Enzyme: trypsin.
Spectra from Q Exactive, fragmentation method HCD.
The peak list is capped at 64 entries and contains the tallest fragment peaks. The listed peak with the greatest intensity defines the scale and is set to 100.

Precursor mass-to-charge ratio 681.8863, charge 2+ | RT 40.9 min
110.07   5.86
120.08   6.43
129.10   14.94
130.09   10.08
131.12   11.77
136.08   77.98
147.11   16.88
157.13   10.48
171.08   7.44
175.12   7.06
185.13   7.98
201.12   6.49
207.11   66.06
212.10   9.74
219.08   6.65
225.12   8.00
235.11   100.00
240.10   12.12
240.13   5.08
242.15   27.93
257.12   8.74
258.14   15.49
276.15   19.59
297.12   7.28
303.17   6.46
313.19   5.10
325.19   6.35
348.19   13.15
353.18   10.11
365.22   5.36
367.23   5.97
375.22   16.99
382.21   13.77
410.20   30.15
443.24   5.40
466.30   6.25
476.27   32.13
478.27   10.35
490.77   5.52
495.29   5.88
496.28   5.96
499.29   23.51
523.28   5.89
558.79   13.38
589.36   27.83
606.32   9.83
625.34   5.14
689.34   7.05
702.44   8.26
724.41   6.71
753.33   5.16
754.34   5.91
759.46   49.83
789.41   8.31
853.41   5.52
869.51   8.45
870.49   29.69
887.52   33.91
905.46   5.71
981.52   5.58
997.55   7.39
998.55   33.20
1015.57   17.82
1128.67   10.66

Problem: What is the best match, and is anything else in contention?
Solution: YAIQQGLLTVEK (confidence 99%)

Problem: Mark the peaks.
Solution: [(147.11, "y1"), (276.15, "y2"), (375.22, "y3"), (476.27, "y4"), (589.36, "y5"), (702.44, "y6"), (759.46, "y7"), (887.52, "y8"), (1015.57, "y9"), (1128.67, "y10"), (235.11, "b2"), (348.19, "b3"), (129.10, "y1-H2O"), (130.09, "y1-NH3"), (258.14, "y2-H2O"), (869.51, "y8-H2O"), (870.49, "y8-NH3"), (998.55, "y9-NH3"), (499.29, "y9-H2O(2+)"), (207.11, "a2"), (157.13, "int AI-CO"), (185.13, "int AI"), (201.12, "int TV"), (242.15, "int IQ"), (257.12, "int QQ"), (313.19, "int AIQ"), (136.08, "imm. Y")]